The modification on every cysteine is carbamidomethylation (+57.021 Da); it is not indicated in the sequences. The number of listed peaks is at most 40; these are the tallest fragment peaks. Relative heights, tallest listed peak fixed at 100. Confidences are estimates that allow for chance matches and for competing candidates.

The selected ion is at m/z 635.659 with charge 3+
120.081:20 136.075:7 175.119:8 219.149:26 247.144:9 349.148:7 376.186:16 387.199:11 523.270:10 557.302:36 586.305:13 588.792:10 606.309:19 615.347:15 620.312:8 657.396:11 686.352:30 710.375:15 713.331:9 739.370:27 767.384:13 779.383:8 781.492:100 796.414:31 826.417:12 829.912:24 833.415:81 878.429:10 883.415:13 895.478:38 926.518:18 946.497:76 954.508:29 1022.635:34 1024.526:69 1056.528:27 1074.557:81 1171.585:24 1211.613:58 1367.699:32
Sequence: FVYQGVHQIFEGLPDR
Confidence in the match: almost certain
Close rivals: none in contention
Modifications: none | Calculated mass: 1903.9581 Da | Protein match: CobW C-terminal domain-containing protein (PPAR00522_LOCUS6472, A0A7S0YDA2) | Position in protein: 420-435 | Neutral mass: 1903.955 Da
What each peak is: [(1074.56, "y9"), (833.42, "y7"), (946.50, "y8"), (1211.61, "y10"), (557.30, "y5"), (1367.70, "y12"), (686.35, "y6"), (739.37, "y13-H2O++"), (219.15, "a2"), (829.91, "y14++"), (120.08, "immonium F"), (606.31, "y10++"), (387.20, "y3"), (247.14, "b2"), (175.12, "y1"), (136.08, "immonium Y"), (349.15, "internal YQG")]

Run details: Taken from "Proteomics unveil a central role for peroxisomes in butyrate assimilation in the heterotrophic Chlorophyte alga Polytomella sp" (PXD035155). The sample derives from Polytomella sp. SAG 198.80. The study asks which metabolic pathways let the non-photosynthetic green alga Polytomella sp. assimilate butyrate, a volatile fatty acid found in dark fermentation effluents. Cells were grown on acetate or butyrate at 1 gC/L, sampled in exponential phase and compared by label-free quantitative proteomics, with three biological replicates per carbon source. Sample conditions: strain: SAG 198.80; material: cells; medium: HBP medium with butyrate (1 gC/L); time: exponential growth phase. enzyme=trypsin. Instrument used: Q Exactive HF.